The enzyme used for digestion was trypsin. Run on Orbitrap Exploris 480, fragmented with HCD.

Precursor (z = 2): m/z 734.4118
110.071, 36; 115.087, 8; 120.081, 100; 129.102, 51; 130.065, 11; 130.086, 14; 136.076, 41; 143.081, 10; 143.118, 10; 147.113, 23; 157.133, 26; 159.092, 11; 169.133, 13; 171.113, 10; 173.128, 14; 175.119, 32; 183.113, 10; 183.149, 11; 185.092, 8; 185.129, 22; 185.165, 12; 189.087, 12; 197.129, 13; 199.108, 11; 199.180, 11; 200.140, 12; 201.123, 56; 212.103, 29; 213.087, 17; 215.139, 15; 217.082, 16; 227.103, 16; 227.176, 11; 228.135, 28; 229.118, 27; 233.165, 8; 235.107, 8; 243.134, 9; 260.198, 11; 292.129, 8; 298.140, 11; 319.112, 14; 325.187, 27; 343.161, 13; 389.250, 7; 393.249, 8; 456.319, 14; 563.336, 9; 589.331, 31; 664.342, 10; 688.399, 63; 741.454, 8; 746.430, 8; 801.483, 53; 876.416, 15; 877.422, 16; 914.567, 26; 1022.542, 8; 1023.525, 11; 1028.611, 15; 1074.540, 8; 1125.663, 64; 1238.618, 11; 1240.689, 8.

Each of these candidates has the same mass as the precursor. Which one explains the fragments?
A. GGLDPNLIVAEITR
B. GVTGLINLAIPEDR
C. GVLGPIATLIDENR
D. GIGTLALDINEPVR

Answer: A, GGLDPNLIVAEITR.

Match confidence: 99%
Assigned peaks: y1 (175.119) | a3 (200.140) | b3 (228.135) | PNL internal (325.187) | b4 (343.161) | y3 (389.250) | y10^2+ (563.336) | y5 (589.331) | y6 (688.399) | y7 (801.483) | y8 (914.567) | y9 (1028.611) | y10 (1125.663) | y11 (1240.689)